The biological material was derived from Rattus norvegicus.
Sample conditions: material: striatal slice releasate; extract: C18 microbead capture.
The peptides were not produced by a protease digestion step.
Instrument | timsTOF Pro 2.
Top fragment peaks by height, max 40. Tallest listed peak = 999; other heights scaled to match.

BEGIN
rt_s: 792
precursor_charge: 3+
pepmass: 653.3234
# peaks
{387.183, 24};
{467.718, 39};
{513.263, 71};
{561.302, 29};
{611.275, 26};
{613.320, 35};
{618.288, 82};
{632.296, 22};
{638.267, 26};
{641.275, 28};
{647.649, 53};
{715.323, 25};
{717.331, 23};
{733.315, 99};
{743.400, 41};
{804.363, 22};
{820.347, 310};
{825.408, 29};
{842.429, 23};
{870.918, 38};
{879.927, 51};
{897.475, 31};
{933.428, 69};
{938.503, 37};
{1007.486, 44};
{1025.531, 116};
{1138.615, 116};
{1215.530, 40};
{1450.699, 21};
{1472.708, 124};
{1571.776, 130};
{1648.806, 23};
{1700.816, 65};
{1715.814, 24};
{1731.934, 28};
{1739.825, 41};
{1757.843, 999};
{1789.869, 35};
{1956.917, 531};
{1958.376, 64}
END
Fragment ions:
| m/z | ion |
|---|---|
| 387.183 | b4 |
| 513.263 | b10++ |
| 561.302 | b11-NH3++ |
| 613.320 | b12++ |
| 618.288 | y5 |
| 647.649 | prec-NH3+++ |
| 733.315 | y6 |
| 743.400 | b7 |
| 820.347 | y7 |
| 870.918 | y16-NH3++ |
| 897.475 | b9 |
| 933.428 | y8 |
| 1025.531 | b10 |
| 1138.615 | b11 |
| 1472.708 | y13 |
| 1571.776 | y14 |
| 1700.816 | y15 |
| 1739.825 | y16-H2O |
| 1757.843 | y16 |
Candidates, best first: {"SLGEVRTPGQLSDNNSRQ": 0.99}
PTMs: none
Chemical formula: C78H132N28O31
Monoisotopic mass: 1956.9613 Da
Precursor error: -6.6 ppm
Matched intensity: 68%
Bond coverage: 10 of 17
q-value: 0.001
Protein match: Similar to Vacuolar protein sorting 26 homolog (VPS26 protein homolog), isoform CRA_a (Vps26b, M0R4K2)